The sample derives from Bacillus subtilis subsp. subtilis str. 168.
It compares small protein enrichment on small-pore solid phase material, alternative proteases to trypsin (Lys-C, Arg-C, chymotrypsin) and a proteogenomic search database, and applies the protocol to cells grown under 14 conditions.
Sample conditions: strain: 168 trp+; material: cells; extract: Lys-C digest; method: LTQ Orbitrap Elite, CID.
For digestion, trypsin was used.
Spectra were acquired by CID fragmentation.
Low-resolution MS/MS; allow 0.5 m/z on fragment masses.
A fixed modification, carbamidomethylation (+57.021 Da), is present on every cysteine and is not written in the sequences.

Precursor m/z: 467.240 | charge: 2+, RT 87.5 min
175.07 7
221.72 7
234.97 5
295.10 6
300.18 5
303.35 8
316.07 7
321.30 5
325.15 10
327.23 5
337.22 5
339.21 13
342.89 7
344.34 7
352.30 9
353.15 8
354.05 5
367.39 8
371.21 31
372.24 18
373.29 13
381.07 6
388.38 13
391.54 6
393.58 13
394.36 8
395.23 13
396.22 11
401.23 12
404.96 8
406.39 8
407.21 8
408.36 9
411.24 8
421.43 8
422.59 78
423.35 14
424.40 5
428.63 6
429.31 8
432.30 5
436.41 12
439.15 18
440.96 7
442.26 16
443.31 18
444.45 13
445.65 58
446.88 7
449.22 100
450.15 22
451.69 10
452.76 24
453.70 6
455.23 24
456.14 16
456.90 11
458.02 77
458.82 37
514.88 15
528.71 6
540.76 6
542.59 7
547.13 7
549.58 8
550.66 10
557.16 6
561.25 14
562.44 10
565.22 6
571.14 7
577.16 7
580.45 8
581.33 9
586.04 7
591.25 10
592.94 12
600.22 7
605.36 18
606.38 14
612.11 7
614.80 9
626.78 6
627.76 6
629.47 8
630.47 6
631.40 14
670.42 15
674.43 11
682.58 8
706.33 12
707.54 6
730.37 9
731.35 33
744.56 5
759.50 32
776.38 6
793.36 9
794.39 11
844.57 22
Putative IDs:
1. [Carbamyl]-MKEELGLA [0.85]
2. something else [0.15]
Modified residues: carbamylation on the N-terminus; Molecular formula: C39H68N10O14S; Theoretical neutral mass: 932.4637 Da; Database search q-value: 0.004; Protein's organism: Bacillus subtilis
Peak annotations:
- 175.07: b1
- 373.29: y4
- 432.30: b3
- 458.02: parent-H2O^2
- 561.25: b4
- 631.40: y6
- 674.43: b5
- 731.35: b6
- 759.50: y7
- 844.57: b7